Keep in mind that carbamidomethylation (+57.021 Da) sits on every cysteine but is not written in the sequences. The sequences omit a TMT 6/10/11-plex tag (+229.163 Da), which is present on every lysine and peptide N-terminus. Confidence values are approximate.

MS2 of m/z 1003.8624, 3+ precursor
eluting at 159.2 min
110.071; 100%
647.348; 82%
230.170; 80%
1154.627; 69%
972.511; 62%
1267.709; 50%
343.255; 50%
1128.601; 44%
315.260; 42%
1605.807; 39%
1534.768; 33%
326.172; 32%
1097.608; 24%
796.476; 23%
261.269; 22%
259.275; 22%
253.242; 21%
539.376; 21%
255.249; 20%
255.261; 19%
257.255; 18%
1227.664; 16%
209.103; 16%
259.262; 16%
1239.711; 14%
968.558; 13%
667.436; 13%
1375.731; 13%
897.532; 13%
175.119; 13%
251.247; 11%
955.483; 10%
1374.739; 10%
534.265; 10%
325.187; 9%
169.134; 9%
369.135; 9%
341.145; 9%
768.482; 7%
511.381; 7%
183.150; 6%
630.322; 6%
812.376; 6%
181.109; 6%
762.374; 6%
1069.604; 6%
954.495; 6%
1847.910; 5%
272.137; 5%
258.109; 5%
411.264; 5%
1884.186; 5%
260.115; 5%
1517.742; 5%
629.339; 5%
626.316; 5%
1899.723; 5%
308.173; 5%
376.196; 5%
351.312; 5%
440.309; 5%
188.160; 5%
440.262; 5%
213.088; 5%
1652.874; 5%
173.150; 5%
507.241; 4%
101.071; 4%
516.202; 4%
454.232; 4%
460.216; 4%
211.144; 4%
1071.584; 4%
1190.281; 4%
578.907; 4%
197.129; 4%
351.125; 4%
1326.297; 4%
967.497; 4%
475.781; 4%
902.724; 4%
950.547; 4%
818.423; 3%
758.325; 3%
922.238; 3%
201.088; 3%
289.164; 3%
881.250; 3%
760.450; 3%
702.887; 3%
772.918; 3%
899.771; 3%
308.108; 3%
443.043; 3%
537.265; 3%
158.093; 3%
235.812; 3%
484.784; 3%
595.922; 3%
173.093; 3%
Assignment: LPVQETAEGLHACFVGVPLDIGTSNR
Posterior probability: 0.99
Modified residues: only the fixed ones
Molecular formula: C129[13C]4H214N35[15N]O41S
Calculated monoisotopic mass: 3008.5592 Da
Precursor error: +2.0 ppm
Share of listed intensity explained: 79%
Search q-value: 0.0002
From protein: Agmatinase (MGAL_10B027485, A0A8B6CMS6)
Residues the ladder does not order: P18-L19, G22-T23
Fragment annotation:
- 101.071: Q immonium
- 110.071: H immonium
- 158.093: y1-NH3
- 169.134: internal PV-CO
- 173.093: internal TA
- 175.119: y1
- 181.109: internal HA-CO
- 183.150: internal PL-CO
- 197.129: internal PV
- 201.088: internal AE
- 209.103: internal HA
- 211.144: internal PL
- 230.170: tag ion
- 258.109: internal QE
- 272.137: y2-NH3
- 289.164: y2
- 308.108: internal CF
- 308.173: internal GLH
- 315.260: a1
- 325.187: internal PVQ
- 326.172: internal PLD
- 343.255: b1
- 369.135: internal HAC
- 376.196: y3
- 440.309: b2
- 454.232: internal PVQE
- 460.216: y4-NH3
- 511.381: a3
- 516.202: internal HACF
- 534.265: y5
- 539.376: b3
- 626.316: internal PVQETA
- 629.339: y6-H2O
- 630.322: y6-NH3
- 647.348: y6
- 667.436: b4
- 702.887: b11^2
- 762.374: y7
- 768.482: a5
- 796.476: b5
- 818.423: b13^2
- 897.532: b6
- 950.547: b7-H2O
- 954.495: y9-H2O
- 955.483: y9-NH3
- 968.558: b7
- 972.511: y9
- 1069.604: a8
- 1071.584: y10
- 1097.608: b8
- 1128.601: y11
- 1154.627: b9
- 1227.664: y12
- 1239.711: a10
- 1267.709: b10
- 1374.739: y13
- 1375.731: y13 iso1
- 1517.742: y14-NH3
- 1534.768: y14
- 1605.807: y15

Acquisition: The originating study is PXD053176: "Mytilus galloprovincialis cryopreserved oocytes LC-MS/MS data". Species sampled: Mytilus galloprovincialis. Conditions of this sample: material: oocytes; multiplexed conditions: seawater control, DMSO 1.5 M, ethylene glycol 1.5 M, each cryoprotectant with flash freezing or monitored slow freezing; fraction: 6. Proteolytic enzyme: trypsin. Instrument of acquisition: LTQ Orbitrap Elite.